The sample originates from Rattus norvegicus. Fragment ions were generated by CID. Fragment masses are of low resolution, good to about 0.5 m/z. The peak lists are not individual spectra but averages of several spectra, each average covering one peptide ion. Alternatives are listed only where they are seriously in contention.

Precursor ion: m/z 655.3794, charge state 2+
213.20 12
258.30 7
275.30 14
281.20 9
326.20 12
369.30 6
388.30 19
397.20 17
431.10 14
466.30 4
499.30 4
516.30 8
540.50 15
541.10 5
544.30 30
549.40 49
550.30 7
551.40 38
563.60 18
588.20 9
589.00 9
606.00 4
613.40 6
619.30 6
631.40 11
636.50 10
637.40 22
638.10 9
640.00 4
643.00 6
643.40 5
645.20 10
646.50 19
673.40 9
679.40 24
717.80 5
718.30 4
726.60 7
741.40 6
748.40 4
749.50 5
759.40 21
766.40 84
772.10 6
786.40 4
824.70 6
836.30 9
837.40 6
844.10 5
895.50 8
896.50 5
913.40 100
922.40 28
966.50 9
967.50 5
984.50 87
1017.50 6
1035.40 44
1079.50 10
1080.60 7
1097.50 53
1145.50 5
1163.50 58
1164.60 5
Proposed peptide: VLIAFSQYLQK - 99%
Elemental formula: C63H100N14O16 | Bonds covered: 10 of 10 | Source protein: Albumin (Alb, P02770) | Position in protein: 47-57 | Protein's organism: Rattus norvegicus
Fragment matches: 213.20 b2; 275.30 y2; 326.20 b3; 369.30 a4; 388.30 y3; 397.20 b4; 516.30 a5; 540.50 y9-18^2; 544.30 b5; 549.40 y9^2; 551.40 y4; 606.00 y10^2; 613.40 b6-18; 631.40 b6; 646.50 prec-18^2; 679.40 y5; 741.40 b7-18; 748.40 y6-18; 759.40 b7; 766.40 y6; 895.50 y7-18; 913.40 y7; 922.40 b8; 966.50 y8-18; 984.50 y8; 1017.50 b9-18; 1035.40 b9; 1079.50 y9-18; 1097.50 y9; 1145.50 b10-18; 1163.50 b10; 1164.60 b10 M+1